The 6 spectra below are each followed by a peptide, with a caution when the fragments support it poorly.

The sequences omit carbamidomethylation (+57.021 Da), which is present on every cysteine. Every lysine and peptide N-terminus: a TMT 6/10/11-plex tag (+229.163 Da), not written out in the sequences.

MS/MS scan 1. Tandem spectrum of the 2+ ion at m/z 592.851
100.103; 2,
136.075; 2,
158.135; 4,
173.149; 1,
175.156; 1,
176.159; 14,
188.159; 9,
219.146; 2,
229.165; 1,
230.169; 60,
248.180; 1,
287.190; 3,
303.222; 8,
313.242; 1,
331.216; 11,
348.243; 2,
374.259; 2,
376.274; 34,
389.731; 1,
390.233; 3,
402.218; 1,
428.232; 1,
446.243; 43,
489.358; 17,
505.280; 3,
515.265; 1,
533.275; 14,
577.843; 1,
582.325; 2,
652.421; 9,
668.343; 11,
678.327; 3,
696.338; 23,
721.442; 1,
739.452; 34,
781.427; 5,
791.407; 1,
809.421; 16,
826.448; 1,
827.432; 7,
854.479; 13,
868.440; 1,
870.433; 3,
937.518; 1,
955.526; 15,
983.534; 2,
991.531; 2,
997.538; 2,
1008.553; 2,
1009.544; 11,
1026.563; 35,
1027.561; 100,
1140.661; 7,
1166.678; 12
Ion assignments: no assignments
Likeliest peptide: none found

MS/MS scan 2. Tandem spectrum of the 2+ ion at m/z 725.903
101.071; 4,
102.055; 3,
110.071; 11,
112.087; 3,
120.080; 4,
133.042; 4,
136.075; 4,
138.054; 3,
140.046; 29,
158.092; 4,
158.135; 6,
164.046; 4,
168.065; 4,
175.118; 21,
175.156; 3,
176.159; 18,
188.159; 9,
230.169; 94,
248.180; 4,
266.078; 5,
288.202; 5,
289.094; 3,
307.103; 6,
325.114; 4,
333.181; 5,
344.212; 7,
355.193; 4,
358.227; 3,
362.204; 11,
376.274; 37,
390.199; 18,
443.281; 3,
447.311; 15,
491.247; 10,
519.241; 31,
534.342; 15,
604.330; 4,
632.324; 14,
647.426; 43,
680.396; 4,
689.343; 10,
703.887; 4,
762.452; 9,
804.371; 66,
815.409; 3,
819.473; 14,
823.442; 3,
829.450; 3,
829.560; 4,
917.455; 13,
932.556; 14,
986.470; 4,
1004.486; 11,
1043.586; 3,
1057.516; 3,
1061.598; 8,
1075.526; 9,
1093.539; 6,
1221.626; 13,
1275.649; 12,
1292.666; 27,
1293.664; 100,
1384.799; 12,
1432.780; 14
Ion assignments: y(1) (376.27), y(2) (447.31), y(4) (647.43), y(5) (762.45), b(1) (344.21), b(2) (443.28), b(4) (689.34), b(5) (804.37), b(7) (1004.49), b(8) (1075.53), b(7)-H2O (986.47), b(8)-H2O (1057.52), cleaved tag (230.17)
Likeliest peptide: NVMDDVTAK (confidence 80%)

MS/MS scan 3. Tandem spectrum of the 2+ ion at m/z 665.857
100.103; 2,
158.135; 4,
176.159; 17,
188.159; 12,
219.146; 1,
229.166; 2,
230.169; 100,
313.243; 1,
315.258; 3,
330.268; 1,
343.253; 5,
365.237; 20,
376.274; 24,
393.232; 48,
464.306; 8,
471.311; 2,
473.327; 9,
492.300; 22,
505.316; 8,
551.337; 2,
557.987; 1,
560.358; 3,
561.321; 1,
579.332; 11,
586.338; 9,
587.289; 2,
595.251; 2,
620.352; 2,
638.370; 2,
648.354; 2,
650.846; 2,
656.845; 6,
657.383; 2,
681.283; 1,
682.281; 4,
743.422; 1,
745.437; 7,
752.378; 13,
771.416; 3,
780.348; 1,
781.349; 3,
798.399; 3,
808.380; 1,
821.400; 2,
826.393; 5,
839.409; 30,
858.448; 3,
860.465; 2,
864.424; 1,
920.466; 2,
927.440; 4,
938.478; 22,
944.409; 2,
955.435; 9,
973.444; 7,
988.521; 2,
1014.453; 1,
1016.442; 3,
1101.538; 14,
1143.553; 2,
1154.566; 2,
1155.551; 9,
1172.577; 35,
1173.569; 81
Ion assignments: y(1) (376.27), y(2) (505.32), y(4) (752.38), y(5) (839.41), y(6) (938.48), b(1) (393.23), b(2) (492.30), b(3) (579.33), b(5) (826.39), b(6) (955.44), y(5)-H2O (821.40), y(6)-H2O (920.47), b(3)-H2O (561.32), b(4)-H2O (648.35), b(5)-H2O (808.38), a(1) (365.24), a(2) (464.31), a(3) (551.34), a(5) (798.40), a(6) (927.44), precursor-H2O++ (656.85), cleaved tag (230.17)
Likeliest peptide: YVSSCEK (confidence 75%)

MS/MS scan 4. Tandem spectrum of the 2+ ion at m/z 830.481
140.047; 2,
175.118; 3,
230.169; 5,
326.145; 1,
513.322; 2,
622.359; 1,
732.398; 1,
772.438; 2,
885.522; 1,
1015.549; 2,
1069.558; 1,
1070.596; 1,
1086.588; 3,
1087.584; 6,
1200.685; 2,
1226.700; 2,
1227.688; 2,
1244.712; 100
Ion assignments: no assignments
Likeliest peptide: no reliable match

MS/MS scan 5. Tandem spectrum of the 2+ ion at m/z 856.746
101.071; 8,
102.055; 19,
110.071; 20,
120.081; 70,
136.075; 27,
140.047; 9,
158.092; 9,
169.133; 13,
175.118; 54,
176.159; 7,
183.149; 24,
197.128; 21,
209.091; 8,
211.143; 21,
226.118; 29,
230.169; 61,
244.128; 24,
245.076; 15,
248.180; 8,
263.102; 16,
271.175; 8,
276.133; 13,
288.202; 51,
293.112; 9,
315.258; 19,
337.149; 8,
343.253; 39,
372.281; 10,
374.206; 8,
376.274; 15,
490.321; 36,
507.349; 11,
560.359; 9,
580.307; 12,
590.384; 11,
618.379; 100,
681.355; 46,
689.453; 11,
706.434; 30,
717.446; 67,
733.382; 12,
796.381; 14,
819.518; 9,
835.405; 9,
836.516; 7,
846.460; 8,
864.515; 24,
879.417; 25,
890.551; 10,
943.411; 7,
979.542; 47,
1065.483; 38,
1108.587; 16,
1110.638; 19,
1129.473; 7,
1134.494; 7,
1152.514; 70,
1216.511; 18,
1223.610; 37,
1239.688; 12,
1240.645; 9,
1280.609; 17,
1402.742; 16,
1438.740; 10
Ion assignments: no assignments
Likeliest peptide: none found

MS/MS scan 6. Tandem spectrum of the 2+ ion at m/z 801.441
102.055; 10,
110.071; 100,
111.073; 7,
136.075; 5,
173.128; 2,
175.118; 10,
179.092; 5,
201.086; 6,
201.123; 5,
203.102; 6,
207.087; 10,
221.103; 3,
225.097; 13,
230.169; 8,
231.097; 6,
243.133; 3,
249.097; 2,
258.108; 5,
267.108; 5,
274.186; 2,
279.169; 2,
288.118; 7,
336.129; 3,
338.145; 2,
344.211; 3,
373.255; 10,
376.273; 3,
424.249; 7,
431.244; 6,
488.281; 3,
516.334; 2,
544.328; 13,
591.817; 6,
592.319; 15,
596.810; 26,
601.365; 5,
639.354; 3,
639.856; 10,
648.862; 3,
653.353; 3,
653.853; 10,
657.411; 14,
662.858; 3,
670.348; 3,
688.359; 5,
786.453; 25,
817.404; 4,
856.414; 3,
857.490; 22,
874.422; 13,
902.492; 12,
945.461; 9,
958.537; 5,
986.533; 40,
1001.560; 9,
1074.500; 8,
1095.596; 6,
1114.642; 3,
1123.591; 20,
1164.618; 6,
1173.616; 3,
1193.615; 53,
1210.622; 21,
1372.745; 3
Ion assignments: y(2) (279.17), y(8) (945.46), b(1) (344.21), b(2) (431.24), b(3) (544.33), b(4) (657.41), b(5) (786.45), b(6) (857.49), b(7) (986.53), b(8) (1123.59), b(9) (1210.62), b(9)-H2O++ (596.81), b(10)-H2O++ (653.35), a(3) (516.33), a(7) (958.54), a(8) (1095.60), internal SL-CO (173.13), internal EA (201.09), internal SL (201.12), internal HS-H2O (207.09), internal HS (225.10), internal LE (243.13), internal EH-H2O (249.10), internal EH (267.11), internal AEH (338.15), immonium E (102.06), immonium H (110.07), cleaved tag (230.17), immonium H 13C (111.07)
Likeliest peptide: NSLLEAEHSLLF (confidence 98%)
Protein's organism: Nematostella vectensis

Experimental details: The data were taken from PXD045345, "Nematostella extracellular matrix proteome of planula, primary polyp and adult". The sample material stems from Nematostella vectensis. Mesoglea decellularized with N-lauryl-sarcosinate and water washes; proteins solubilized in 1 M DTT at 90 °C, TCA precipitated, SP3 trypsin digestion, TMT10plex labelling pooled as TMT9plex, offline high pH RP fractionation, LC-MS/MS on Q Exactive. enzyme=trypsin. The mass spectrometer was Q Exactive.